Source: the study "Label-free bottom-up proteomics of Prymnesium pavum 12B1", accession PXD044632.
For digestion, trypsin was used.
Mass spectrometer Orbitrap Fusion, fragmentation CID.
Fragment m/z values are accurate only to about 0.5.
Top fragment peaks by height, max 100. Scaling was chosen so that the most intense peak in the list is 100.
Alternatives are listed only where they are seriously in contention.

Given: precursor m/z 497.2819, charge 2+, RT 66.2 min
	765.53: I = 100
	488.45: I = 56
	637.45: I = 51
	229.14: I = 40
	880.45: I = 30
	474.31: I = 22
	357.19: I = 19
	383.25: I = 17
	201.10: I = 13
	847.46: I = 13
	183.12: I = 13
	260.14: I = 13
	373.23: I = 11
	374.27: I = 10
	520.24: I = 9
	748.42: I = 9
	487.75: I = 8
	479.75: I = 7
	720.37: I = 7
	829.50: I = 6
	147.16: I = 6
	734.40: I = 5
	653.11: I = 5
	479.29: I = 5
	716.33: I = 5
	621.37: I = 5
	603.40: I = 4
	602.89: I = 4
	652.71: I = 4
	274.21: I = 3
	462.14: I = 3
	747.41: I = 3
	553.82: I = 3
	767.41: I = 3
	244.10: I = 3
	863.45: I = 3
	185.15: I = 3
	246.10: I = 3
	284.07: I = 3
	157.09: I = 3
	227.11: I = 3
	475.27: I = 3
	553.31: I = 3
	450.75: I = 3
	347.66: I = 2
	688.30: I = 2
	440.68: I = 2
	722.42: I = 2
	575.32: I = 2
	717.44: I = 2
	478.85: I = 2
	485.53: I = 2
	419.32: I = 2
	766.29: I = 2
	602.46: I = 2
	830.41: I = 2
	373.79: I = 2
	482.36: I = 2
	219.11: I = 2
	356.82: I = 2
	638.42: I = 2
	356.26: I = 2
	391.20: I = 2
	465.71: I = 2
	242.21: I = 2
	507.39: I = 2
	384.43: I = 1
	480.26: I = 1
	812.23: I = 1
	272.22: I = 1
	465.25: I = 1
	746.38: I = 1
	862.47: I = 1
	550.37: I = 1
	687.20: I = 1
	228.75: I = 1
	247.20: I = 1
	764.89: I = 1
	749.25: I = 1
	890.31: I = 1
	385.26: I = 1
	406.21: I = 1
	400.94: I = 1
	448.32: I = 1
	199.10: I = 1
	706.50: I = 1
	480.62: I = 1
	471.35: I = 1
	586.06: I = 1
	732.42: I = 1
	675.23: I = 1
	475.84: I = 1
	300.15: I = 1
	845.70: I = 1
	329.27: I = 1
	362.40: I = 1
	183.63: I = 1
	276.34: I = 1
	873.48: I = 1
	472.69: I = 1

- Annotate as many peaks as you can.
  y1 at 147.16 | a2 at 201.10 | b2 at 229.14 | y2 at 260.14 | b3 at 357.19 | y3 at 373.23 | y6(2+) at 383.25 | y4 at 474.31 | y4+i at 475.27 | precursor-H2O(2+) at 488.45 | b4 at 520.24 | b5 at 621.37 | y5 at 637.45 | y5+i at 638.42 | b6-H2O at 716.33 | b6 at 734.40 | y6-H2O at 747.41 | y6-NH3 at 748.42 | y6-NH3+i at 749.25 | y6 at 765.53 | b7-H2O at 829.50 | b7 at 847.46 | y7-NH3 at 863.45 | y7 at 880.45

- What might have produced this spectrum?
  LDQYTILK, probability 99%

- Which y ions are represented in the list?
  y1, y2, y3, y4, y5, y6 and y7.